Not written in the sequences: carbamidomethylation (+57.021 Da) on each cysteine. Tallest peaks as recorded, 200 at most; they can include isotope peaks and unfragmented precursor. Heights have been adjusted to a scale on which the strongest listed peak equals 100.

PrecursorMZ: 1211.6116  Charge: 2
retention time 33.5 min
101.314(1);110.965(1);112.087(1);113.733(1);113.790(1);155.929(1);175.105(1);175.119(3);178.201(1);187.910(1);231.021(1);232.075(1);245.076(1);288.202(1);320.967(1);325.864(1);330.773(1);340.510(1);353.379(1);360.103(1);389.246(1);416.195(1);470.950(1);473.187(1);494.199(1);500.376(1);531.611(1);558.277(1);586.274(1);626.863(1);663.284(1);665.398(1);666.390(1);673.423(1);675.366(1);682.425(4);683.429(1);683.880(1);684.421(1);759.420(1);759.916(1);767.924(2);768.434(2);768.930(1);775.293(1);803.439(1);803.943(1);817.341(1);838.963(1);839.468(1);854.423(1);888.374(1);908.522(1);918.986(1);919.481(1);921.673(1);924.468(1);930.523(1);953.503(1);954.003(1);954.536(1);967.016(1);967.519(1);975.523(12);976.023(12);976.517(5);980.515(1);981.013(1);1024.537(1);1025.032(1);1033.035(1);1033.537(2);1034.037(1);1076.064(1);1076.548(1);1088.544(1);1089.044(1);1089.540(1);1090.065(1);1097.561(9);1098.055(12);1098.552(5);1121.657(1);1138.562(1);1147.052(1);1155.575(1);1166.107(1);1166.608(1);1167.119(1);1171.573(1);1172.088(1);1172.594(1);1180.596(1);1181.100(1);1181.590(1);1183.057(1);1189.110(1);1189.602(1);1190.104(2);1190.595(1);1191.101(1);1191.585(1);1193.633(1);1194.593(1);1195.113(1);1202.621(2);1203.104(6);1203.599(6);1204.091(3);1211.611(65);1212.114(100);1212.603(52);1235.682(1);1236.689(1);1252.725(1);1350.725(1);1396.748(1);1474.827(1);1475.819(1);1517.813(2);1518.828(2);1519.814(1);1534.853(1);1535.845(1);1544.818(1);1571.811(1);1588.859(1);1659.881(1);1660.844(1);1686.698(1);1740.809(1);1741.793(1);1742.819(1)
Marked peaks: 112.087: imm R-NH3, 175.119: y1, 232.075: int. CA, 245.076: int. DE, 288.202: y2, 360.103: int. DED, 389.246: y3, 416.195: int. LCAA, 473.187: b4, 558.277: a5, 586.274: b5, 626.863: y12++, 665.398: y6-NH3, 675.366: y13-NH3++, 682.425: y6, 683.429: y6 M+1, 683.880: y13++, 759.420: y15-NH3++, 759.916: y15-NH3++ M+1, 767.924: y15++, 803.439: y16++, 803.943: y16++ M+1, 817.341: b7, 838.963: y17++, 839.468: y17++ M+1, 888.374: b8, 908.522: y8-NH3, 918.986: y18++, 919.481: y18++ M+1, 967.016: y19-NH3++, 967.519: y19-NH3++ M+1, 975.523: y19++, 976.023: y19++ M+1, 976.517: y19++ M+2, 1024.537: y20-NH3++, 1025.032: y20-NH3++ M+1, 1033.035: y20++, 1033.537: y20++ M+1, 1034.037: y20++ M+2, 1088.544: y21-H2O++, 1089.044: y21-NH3++, 1089.540: y21-NH3++ M+1, 1097.561: y21++, 1098.055: y21++ M+1, 1098.552: y21++ M+2, 1121.657: y10-NH3, 1202.621: parent-H2O++, 1203.104: parent-NH3++, 1203.599: parent-NH3++ M+1, 1204.091: parent-NH3++ M+2, 1211.611: parent++, 1212.114: parent++ M+1, 1235.682: y12-NH3, 1236.689: y12-NH3 M+1, 1252.725: y12, 1517.813: y15-NH3, 1518.828: y15-NH3 M+1, 1534.853: y15, 1535.845: y15 M+1, 1588.859: y16-NH3, 1659.881: y17-NH3, 1740.809: b17
Call: LDEDLCAAPANGGNVSRPPVTLR (prob. 0.99)
PTMs: only the fixed ones
Intensity explained: 78%
Bonds covered: 13 of 22
Measured neutral mass: 2421.209 Da
Order not fixed by the main ion series: L1-D2, P9-A10, G12-R17, P18-V20

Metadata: The sample: run type: standard. Fragmentation was done with HCD. Origin: chemical peptide synthesis.